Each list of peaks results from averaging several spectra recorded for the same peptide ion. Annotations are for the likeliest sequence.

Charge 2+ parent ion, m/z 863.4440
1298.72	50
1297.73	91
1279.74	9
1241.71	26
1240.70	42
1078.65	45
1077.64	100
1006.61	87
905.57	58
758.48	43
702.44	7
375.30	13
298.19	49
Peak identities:
298.19	b3-H2O
375.30	y3
702.44	b7-H2O
758.48	y7
905.57	y8
1006.61	y9
1077.64	y10
1078.65	y10 13C
1240.70	y11
1241.71	y11 13C
1279.74	y12-H2O
1297.73	y12
1298.72	y12 13C
Interpretation: DISLGYATFQPGTTVR
Estimated confidence: good, 90%
Modifications: none; Calculated mass: 1724.8733 Da; Matched intensity: 100%; Bonds covered: 7 of 15; Residues whose order the peaks leave open: D1-L4, Q10-T13, T14-R16

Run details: The sample was sourced from Zea mays. Ions fragmented via HCD. Fragments were measured at unit resolution, so match them within 0.5 m/z.